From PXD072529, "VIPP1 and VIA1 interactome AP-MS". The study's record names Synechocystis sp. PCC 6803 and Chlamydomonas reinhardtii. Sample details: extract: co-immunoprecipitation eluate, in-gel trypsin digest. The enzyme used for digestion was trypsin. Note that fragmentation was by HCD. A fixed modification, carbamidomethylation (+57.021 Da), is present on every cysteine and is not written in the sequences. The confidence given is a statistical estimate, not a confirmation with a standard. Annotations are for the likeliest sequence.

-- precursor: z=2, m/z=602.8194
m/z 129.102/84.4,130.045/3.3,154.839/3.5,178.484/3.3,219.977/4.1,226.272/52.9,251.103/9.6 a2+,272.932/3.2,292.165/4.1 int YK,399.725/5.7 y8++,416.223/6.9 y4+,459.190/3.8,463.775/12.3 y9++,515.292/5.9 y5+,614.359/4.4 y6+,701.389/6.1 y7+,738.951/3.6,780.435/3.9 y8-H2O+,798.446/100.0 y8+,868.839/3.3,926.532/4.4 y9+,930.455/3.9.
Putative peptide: DYKPSVVPGSR
Certainty: almost certain
Close rivals: none close
Modified residues: none
Molecular formula: C53H85N15O17
Calculated monoisotopic mass: 1203.6248 Da
Precursor mass error: -0.4 ppm
Intensity explained: 49%
Bond coverage: 6 of 10
Protein: Uncharacterized protein (CHLRE_13g576400v5, A8HT91)
Measured neutral mass: 1203.624 Da